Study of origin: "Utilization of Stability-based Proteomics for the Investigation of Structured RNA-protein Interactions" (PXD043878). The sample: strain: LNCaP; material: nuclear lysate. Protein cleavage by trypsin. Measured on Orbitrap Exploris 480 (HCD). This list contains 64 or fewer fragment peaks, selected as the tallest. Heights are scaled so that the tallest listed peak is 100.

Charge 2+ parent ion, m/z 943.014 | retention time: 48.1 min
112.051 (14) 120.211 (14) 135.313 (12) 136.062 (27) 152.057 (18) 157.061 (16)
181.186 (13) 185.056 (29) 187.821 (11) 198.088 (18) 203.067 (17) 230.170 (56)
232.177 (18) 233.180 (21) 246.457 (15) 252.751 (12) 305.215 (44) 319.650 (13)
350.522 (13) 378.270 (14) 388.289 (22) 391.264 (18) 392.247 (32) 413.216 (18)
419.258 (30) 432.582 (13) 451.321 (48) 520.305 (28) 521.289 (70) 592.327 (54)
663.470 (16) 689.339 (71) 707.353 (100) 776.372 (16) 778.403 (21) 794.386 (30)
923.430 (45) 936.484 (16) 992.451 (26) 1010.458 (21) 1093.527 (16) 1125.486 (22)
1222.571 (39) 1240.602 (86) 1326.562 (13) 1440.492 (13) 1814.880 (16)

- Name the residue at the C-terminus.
  Lysine [K].

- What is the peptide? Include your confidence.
  [TMTpro]-NTSGNWEELVK[TMTpro]
Reliability: confident
Runners-up: -

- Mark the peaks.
  whole tag at 305.215, a1 at 391.264, b1 at 419.258, y1 at 451.321, b2 at 520.305, y3 at 663.470, b5 at 778.403, b7 at 1093.527, b8 at 1222.571

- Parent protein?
  Clathrin heavy chain 1 (CLTC, Q00610), residues 1145 to 1155.

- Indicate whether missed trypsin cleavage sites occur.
  Count: 0.

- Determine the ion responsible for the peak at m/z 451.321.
  The m/z 451.321 peak is y1, meaning the last residue (K), charge 1+.

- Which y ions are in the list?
  y1 and y3.